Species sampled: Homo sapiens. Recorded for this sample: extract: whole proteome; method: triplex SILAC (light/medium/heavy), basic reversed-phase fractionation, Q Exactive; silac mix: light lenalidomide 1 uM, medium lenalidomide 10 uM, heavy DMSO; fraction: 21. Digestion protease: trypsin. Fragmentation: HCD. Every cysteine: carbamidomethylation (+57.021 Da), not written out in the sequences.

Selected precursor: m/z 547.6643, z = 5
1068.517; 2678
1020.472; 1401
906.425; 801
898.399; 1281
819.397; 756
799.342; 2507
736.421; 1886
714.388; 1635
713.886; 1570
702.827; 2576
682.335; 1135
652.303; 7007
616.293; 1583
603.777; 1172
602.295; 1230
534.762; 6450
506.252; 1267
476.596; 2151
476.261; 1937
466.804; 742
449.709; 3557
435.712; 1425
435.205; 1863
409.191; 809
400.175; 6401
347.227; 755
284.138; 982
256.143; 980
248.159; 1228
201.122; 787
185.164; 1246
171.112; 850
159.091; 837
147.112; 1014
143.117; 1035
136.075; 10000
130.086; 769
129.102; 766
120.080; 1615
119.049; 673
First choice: DRHFAGDVLGYVTPWNSHGYDVTK, confident, 99%
PTMs: none; Theoretical neutral mass: 2733.2936 Da; Precursor error: -3.1 ppm; Intensity explained: 80%; Bond coverage: 16 of 23; From protein: Chitinase domain-containing protein 1 (CHID1, Q9BWS9); Taxon: Homo sapiens
Fragment matches:
| m/z | ion |
|---|---|
| 120.080 | immonium F |
| 129.102 | y1-H2O |
| 130.086 | y1-NH3 |
| 136.075 | immonium Y |
| 143.117 | internal-LG-CO |
| 147.112 | y1 |
| 159.091 | immonium W |
| 171.112 | internal-LG |
| 201.122 | internal-VT |
| 248.159 | y2 |
| 256.143 | internal-PW-CO |
| 284.138 | internal-PW |
| 347.227 | y3 |
| 400.175 | b7 2+ |
| 409.191 | b3 |
| 435.205 | y11 3+ |
| 449.709 | b8 2+ |
| 506.252 | b9 2+ |
| 534.762 | b10 2+ |
| 603.777 | y10 2+ |
| 616.293 | b11 2+ |
| 652.303 | y11 2+ |
| 682.335 | y6 |
| 702.827 | y12 2+ |
| 799.342 | b7 |
| 819.397 | y7 |
| 906.425 | y8 |
| 1020.472 | y9 |
| 1068.517 | b10 |